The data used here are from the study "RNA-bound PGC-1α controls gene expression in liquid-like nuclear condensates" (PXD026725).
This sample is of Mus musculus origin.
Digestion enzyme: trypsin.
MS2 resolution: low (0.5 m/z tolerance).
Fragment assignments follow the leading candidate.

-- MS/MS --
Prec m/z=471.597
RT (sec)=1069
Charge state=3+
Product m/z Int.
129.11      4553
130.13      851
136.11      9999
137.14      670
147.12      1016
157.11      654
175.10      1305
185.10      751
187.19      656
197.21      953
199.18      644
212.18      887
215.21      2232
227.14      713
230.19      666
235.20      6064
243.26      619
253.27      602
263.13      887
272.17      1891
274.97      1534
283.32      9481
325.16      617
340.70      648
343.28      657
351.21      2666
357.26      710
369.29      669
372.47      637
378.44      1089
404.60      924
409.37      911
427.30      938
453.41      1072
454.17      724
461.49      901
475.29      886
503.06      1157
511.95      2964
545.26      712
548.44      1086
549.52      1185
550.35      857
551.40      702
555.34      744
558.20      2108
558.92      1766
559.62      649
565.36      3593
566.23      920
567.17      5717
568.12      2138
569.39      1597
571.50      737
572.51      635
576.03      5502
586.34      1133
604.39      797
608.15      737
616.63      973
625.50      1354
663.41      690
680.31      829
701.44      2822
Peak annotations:
- 136.11: imm(Y)
- 283.32: y4(2+)
- 235.20: a2
- 576.03: y9(2+)
- 565.36: y4
- 511.95: y8(2+)
- 272.17: y2
- 625.50: y10(2+)
- 175.10: y1
- 404.60: y6(2+)
- 566.23: y4 M+1
- 461.49: y7(2+)
- 263.13: b2
- 475.29: b4-17
- 680.31: y5
- 571.50: b9(2+)
- 157.11: y1-18
- 340.70: y5(2+)
Candidate: YVQTLKDHRPR
Estimated confidence: high
Lower-ranked matches: n/a
Mods: none
Formula: C62H101N21O17
Monoisotopic mass: 1411.7684 Da
Intensity explained: 47%
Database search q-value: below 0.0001
Observed mass: 1411.769 Da